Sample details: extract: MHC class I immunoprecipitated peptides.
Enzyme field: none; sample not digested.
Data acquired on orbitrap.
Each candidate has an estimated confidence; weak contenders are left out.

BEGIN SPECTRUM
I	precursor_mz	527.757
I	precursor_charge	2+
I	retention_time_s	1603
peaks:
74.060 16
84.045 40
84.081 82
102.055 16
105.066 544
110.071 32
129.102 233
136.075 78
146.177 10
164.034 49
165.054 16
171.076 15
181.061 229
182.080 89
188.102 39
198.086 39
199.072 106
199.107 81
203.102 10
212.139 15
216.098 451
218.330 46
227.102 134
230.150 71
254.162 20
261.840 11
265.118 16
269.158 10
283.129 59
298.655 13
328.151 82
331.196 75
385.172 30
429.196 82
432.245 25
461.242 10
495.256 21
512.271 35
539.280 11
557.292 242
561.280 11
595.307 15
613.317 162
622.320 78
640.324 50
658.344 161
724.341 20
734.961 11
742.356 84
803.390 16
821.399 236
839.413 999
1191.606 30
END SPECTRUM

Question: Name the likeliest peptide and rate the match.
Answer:
  SQPETTKTY [99%]

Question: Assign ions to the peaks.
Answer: 839.413 -> y7, 216.098 -> b2, 557.292 -> PETTK internal, 821.399 -> y7-H2O, 613.317 -> y5, 658.344 -> PETTKT internal, 227.102 -> PE internal, 199.072 -> b2-NH3, 182.080 -> y1, 742.356 -> y6, 84.081 -> imm. K-NH3, 328.151 -> PET internal, 429.196 -> PETT internal, 199.107 -> PE-CO internal, 136.075 -> imm. Y, 331.196 -> TTK internal, 230.150 -> TK internal, 283.129 -> y2, 84.045 -> imm. E-H2O, 188.102 -> a2, 198.086 -> b2-H2O, 512.271 -> y4, 432.245 -> TTKT internal, 74.060 -> imm. T, 265.118 -> y2-H2O, 102.055 -> imm. E, 595.307 -> y5-H2O, 212.139 -> TK-H2O internal, 203.102 -> TT internal

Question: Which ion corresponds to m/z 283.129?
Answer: The ion y2 accounts for m/z 283.129: the last 2 residues (TY), charge 1+.

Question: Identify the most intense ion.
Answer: m/z 839.413 corresponds to y7, i.e. the last 7 residues (PETTKTY), charge 1+.